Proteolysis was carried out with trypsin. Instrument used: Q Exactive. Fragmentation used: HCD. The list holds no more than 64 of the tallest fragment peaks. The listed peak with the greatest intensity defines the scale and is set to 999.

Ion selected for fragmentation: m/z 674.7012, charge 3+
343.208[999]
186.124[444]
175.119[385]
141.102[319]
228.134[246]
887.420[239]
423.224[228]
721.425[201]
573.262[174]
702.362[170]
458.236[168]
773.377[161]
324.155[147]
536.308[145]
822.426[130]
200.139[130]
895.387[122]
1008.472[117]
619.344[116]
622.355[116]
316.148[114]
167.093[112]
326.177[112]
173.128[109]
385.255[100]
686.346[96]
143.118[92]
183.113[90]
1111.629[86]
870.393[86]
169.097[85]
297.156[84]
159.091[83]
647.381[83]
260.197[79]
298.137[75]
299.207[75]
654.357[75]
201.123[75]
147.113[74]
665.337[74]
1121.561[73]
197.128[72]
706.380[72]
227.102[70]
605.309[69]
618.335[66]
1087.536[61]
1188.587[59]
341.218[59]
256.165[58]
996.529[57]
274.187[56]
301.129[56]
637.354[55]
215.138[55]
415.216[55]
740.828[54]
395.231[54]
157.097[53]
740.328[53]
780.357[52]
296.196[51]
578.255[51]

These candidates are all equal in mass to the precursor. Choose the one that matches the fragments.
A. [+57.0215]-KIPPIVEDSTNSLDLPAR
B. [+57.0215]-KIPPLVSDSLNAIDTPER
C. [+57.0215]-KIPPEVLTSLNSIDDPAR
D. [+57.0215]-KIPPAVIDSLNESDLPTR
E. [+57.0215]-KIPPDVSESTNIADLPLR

It's C: [+57.0215]-KIPPEVLTSLNSIDDPAR. b and y ions that find a matching peak: 5 for A, 4 for B, 13 for C, 3 for D and 4 for E.

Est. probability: 0.85
Competing matches: K[+57.0215]IPPEVLTSLNSIDDPAR (0.05)
Peak annotations (best match): [(175.119, "y1+"), (343.208, "y3+"), (458.236, "y4+"), (573.262, "y5+"), (686.346, "y6+"), (773.377, "y7+"), (887.420, "y8+"), (1087.536, "y10+"), (1188.587, "y11+"), (186.124, "b1+"), (299.207, "b2+"), (622.355, "b5+"), (721.425, "b6+"), (870.393, "y8-NH3+"), (141.102, "b2-H2O++"), (169.097, "int. PA"), (173.128, "int. SL-CO"), (183.113, "int. SL-H2O"), (197.128, "int. LT-H2O"), (200.139, "int. LN-CO"), (201.123, "int. SL"), (215.138, "int. LT"), (227.102, "int. PE"), (228.134, "int. LN"), (298.137, "int. SID-H2O"), (316.148, "int. SID"), (324.155, "int. PPE"), (423.224, "int. PPEV"), (536.308, "int. PPEVL"), (637.354, "int. PPEVLT")]